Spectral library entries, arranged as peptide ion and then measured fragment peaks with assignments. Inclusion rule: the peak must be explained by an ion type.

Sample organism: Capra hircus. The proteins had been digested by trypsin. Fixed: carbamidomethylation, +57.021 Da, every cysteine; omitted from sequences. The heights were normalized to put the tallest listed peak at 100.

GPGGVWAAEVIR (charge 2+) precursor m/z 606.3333
70.066 57 (immonium P)
72.081 7 (immonium V)
127.087 31 (a2)
155.081 18 (b2)
175.117 23 (y1)
184.110 3 (a3)
194.093 6 (b3-H2O)
212.104 24 (b3)
269.125 26 (b4)
288.204 10 (y2)
340.199 74 (a5)
350.181 6 (b5-H2O)
368.193 71 (b5)
387.272 8 (y3)
516.307 7 (y4)
526.275 8 (a6)
536.261 3 (b6-H2O)
554.269 13 (b6)
577.819 11 (y11(2+))
587.351 30 (y5)
597.322 10 (precursor-H2O(2+))
625.304 5 (b7)
658.390 44 (y6)
844.469 100 (y7)
943.537 5 (y8)
1000.562 6 (y9)
1057.581 7 (y10)
1058.577 7 (y10 M+1)
Confidence in the match: very high, 99%